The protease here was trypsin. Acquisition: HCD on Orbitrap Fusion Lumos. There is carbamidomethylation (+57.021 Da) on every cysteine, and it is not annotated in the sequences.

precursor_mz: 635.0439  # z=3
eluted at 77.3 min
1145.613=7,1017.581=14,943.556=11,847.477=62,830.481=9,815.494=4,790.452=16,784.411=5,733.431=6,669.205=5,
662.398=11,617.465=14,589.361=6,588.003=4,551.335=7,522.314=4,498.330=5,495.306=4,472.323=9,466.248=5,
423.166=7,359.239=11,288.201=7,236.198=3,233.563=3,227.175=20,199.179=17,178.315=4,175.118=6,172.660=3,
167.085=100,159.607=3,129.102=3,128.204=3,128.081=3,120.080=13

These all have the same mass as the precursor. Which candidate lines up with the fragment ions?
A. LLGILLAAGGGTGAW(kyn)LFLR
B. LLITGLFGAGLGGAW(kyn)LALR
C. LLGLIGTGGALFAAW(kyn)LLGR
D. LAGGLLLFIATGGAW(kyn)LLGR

B

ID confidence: probable
Fragment ions:
* 175.118 = y1 +R
* 288.201 = y2 +L
* 359.239 = y3 +A
* 472.323 = y4 +L
* 662.398 = y5 +W(kyn)
* 733.431 = y6 +A
* 790.452 = y7 +G
* 847.477 = y8 +G
* 1017.581 = y10 +GL
* 227.175 = b2 +LL
* 498.330 = b5 +ITG
* 815.494 = b8 +LFG
* 943.556 = b10 +AG
* 199.179 = a2
* 120.080 = imm(F)